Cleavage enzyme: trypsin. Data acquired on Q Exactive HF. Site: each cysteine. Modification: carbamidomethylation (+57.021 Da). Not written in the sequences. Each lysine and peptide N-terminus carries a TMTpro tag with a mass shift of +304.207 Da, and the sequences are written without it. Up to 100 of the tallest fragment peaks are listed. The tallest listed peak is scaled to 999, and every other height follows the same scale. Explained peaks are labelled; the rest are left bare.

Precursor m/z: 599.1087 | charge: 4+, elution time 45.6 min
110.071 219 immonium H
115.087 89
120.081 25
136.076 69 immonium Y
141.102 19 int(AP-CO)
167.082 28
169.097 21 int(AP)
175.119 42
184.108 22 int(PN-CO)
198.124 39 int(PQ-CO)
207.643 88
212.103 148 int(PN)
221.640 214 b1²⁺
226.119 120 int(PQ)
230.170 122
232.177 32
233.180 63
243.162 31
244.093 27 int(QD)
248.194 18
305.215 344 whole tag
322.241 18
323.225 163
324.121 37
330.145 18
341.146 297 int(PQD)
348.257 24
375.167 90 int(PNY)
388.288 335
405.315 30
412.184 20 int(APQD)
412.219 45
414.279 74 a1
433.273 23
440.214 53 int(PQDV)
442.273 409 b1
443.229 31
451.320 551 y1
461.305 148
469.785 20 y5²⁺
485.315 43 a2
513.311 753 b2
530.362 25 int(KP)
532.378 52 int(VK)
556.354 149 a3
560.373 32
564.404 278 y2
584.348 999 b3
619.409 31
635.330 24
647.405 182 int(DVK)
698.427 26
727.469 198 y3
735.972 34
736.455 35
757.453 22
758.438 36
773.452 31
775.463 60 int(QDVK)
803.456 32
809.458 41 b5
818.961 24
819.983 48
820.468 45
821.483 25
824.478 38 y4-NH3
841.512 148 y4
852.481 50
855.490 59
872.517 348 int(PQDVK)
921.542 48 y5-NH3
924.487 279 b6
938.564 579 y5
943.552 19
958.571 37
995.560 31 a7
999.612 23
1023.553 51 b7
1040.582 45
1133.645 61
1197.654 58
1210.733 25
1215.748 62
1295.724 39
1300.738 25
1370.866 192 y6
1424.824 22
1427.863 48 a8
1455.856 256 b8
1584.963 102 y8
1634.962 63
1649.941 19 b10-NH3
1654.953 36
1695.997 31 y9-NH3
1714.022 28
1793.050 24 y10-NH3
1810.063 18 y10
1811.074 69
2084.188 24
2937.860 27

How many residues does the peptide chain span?
The peptide has 13 residues.

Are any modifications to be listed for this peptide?
None to report.

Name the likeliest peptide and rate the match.
HAAPQDVKPNYLK
Posterior probability: 99%
Next best: none in contention

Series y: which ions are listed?
y1, y2, y3, y4, y5, y6, y8 and y10.

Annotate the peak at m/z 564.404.
m/z 564.404 is identified as y2, representing the last 2 residues (LK), charge 1+.

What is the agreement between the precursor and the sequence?
By calculation the m/z is 599.1085, which means an error of +0.4 ppm.

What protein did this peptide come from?
MMS19 nucleotide excision repair protein (Mms19, M0R6T4), residues 882 to 894.